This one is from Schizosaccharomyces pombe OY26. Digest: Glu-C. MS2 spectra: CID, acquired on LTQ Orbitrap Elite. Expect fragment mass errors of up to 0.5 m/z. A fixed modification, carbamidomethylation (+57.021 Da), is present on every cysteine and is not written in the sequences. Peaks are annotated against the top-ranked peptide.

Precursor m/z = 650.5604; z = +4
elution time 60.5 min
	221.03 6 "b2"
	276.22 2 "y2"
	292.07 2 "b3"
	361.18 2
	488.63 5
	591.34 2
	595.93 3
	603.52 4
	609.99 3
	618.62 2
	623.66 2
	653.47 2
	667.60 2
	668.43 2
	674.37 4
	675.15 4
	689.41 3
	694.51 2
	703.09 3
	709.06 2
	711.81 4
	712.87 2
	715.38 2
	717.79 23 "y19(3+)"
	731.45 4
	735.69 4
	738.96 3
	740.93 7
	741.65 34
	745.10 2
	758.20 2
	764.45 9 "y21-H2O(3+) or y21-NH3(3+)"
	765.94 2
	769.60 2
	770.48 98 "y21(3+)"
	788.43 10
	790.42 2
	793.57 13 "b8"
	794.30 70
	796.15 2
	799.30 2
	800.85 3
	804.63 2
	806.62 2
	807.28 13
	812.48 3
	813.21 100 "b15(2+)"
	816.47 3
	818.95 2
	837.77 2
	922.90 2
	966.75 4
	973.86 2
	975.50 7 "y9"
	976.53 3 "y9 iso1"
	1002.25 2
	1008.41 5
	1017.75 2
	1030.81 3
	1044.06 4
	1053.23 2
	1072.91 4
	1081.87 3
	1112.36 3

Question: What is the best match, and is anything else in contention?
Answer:
1. YGASAEDVARVCHAHPTLSEATKE	99%

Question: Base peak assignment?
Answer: The ion b15(2+) accounts for m/z 813.21: the first 15 residues (YGASAEDVARVCHAH), charge 2+.